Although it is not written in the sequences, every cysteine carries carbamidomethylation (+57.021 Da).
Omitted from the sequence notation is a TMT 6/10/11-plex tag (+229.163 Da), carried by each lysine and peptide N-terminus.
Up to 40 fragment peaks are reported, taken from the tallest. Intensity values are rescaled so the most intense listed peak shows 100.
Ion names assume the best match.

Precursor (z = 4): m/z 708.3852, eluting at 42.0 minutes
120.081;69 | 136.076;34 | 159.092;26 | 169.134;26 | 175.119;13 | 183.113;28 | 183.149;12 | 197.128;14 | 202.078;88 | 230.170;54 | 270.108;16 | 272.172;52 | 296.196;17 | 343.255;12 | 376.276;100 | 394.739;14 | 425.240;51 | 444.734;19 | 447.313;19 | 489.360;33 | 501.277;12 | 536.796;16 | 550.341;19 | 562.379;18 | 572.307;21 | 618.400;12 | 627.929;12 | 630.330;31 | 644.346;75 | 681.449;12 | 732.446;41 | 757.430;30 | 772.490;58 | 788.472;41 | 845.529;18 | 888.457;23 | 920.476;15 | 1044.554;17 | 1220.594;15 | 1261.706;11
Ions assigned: 376.276 y1 +K | 562.379 y3 +SV | 788.472 y5 +PE | 394.739 y5^2 | 888.457 b8 | 230.170 tag ion
Best hit: GADSGTVALALATGEASMPIPESVK
Chance of being right: 60%
Observed mass: 2829.512 Da

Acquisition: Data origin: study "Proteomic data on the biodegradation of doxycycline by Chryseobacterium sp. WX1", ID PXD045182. Taxonomy: Chryseobacterium sp. P567. Experimental condition: strain: WX1; material: cells; time: 24 h; medium: doxycycline degradation medium. Proteolysis was carried out with trypsin. Fragmentation: HCD; instrument: Orbitrap Exploris 480.